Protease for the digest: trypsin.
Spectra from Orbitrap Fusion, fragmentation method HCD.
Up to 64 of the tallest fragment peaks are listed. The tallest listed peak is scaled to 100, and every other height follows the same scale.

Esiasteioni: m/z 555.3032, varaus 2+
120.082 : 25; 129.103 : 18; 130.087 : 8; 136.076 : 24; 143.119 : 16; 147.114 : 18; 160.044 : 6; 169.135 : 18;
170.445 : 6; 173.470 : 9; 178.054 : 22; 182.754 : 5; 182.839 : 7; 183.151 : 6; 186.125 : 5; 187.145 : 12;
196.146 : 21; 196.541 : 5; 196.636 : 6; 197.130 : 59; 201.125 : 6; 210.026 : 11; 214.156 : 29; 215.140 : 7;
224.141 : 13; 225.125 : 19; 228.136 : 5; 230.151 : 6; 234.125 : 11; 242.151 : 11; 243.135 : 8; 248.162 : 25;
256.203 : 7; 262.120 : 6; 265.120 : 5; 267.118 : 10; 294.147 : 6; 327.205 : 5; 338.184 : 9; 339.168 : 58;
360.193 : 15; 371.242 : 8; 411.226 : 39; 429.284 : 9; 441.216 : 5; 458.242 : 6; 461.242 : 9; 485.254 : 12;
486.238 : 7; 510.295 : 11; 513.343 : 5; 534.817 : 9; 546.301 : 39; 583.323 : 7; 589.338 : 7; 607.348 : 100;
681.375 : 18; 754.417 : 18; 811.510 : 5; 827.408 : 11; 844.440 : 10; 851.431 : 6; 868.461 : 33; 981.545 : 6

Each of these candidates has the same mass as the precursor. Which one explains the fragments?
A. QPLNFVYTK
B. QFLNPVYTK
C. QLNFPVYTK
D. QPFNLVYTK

C, peptide QLNFPVYTK. Totals of matched b and y ions: 5 for A, 6 for B, 9 for C and 5 for D.

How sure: secure
Identified fragments: {"y_5": 607.35, "PV internal": 197.13, "b_3-NH3": 339.17, "parent-H2O++": 546.30, "y_3": 411.23, "y_7": 868.46, "a_2": 214.16, "F immonium": 120.08, "y_2": 248.16, "Y immonium": 136.08, "b_2-NH3": 225.13, "y_1-H2O": 129.10, "PV-CO internal": 169.14, "b_6-H2O": 681.38, "y_6": 754.42, "y_1": 147.11, "PVY internal": 360.19, "b_2-H2O": 224.14, "b_4-H2O": 485.25, "NF-CO internal": 234.13, "b_2": 242.15, "y_4": 510.30, "b_7-H2O": 844.44, "b_3-H2O": 338.18, "PVYT internal": 461.24, "y_1-NH3": 130.09, "b_4-NH3": 486.24, "y_5-H2O": 589.34, "NFPV internal": 458.24, "NF internal": 262.12, "y_7-NH3": 851.43, "y_8": 981.55, "y_2-H2O": 230.15, "LN internal": 228.14, "YT internal": 265.12}